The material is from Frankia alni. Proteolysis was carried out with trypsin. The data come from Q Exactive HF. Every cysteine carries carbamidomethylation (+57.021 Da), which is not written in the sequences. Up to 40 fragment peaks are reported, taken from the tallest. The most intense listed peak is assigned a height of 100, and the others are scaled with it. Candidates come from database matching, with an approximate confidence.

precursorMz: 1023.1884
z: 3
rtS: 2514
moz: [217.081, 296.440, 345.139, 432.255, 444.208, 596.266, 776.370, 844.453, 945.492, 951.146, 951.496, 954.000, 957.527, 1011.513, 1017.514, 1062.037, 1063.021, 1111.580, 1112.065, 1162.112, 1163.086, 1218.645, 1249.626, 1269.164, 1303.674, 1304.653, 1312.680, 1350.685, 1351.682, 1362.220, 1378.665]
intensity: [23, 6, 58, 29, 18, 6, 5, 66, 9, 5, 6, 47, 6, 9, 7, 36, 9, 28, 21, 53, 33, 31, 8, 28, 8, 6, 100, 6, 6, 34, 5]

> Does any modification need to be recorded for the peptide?
No, there is none to report.

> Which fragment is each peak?
432.255 (y4) | 844.453 (y8) | 957.527 (y9 +I) | 1249.626 (y11 +YE) | 1350.685 (y12 +T) | 954.000 (y17²⁺) | 1011.513 (y18²⁺ +D) | 1062.037 (y19²⁺ +T) | 1111.580 (y20²⁺ +V) | 1162.112 (y21²⁺ +T) | 1218.645 (y22²⁺ +L) | 1269.164 (y23²⁺ +T) | 1312.680 (y24²⁺ +S) | 1362.220 (y25²⁺ +V) | 217.081 (b2 +SE) | 345.139 (b3 +Q) | 444.208 (b4 +V) | 945.492 (b9) | 1303.674 (y24-H2O²⁺) | 1017.514 (precursor-NH3³⁺) | 1351.682 (y12 M+1)

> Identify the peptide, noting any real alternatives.
1) SEQVSTLTVTDNRTGKTYEIPVTDGTVR (99%)

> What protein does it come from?
Citrate synthase (gltA, Q0RUE9), residues 2 to 29.